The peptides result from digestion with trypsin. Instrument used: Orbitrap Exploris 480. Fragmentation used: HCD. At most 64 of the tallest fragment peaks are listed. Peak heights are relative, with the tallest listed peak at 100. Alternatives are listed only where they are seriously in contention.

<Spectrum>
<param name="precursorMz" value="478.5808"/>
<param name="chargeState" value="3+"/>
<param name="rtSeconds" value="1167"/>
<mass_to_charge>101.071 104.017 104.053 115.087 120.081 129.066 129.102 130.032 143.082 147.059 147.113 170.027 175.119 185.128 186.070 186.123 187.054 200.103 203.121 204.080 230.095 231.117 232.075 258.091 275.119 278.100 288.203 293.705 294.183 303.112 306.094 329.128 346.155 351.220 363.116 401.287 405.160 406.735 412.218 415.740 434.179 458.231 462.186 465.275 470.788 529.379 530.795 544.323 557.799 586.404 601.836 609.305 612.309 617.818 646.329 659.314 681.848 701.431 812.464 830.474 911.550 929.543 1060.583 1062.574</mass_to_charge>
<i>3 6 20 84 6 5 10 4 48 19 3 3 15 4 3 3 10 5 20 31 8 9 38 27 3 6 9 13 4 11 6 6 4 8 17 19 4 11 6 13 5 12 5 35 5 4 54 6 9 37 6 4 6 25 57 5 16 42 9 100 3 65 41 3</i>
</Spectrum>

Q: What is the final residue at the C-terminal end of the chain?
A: Arginine, symbol R.

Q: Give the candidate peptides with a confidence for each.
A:
1) AAGC(pam)MVEDGKILR 90%

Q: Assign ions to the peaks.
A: 830.474 y7, 115.087 a2, 929.543 y8, 646.329 y11++, 530.795 y9++, 143.082 b2, 701.431 y6, 1060.583 y9, 232.075 int GC(pam), 586.404 y5, 465.275 y8++, 204.080 int GC(pam)-CO, 617.818 y10++, 104.053 imm(M), 203.121 int MV-CO, 401.287 y3, 363.116 int GC(pam)M, 681.848 y12++, 175.119 y1, 293.705 y5++, 415.740 y7++, 303.112 int AGC(pam), 406.735 y7-H2O++, 812.464 y7-H2O, 288.203 y2, 231.117 int MV, 351.220 y6++, 306.094 int C(pam)M, 278.100 int C(pam)M-CO, 200.103 b3, 462.186 int GC(pam)MV, 129.066 int AG, 529.379 y4, 405.160 int C(pam)MV, 609.305 y10-NH3++, 101.071 int AG-CO, 186.123 int GK

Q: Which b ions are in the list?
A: b2 and b3.

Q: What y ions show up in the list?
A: y1, y2, y3, y4, y5, y6, y7, y8, y9, y10, y11 and y12.